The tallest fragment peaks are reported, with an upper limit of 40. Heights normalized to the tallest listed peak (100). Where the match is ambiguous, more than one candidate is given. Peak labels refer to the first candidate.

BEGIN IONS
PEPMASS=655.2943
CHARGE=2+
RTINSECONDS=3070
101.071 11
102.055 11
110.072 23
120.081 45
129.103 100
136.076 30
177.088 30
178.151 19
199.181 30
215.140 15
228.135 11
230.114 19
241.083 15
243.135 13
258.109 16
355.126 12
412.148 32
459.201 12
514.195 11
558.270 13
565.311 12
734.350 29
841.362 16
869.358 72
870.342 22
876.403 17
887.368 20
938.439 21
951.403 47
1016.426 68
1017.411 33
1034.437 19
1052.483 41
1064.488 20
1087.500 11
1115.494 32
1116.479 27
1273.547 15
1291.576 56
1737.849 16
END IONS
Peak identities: a1+ 101.071, Imm-E 102.055, Imm-H 110.072, Imm-F 120.081, y2+ 177.088, a2+ 230.114, b2-NH3+ 241.083, b2+ 258.109, b3-NH3+ 355.126, b4-NH3+ 412.148, int(FSSH) 459.201, y7+ 734.350, b8-H2O+ 869.358, b8-NH3+ 870.342, b8+ 887.368, y9+ 938.439, b9-H2O+ 1016.426, b9-NH3+ 1017.411, b9+ 1034.437, y10+ 1052.483, b10-H2O+ 1115.494, b10-NH3+ 1116.479
Proposed sequence: QENGFSSHFVSA [firm]
Mods: none; Molecular formula: C57H80N16O20; Theoretical neutral mass: 1308.5735 Da; Explained intensity: 57%; Cleavages seen: 6 of 11; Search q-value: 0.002; Species: Homo sapiens; Stretches of unproven order: Q1-E2, G4-F5, S6-H8, S11-A12

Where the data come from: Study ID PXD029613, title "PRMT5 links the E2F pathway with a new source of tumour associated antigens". The biological source of the sample is Homo sapiens. Conditions of this sample: strain: HCT116; material: colon cancer cells. The samples were not digested with a protease. Acquired on Orbitrap Fusion Lumos.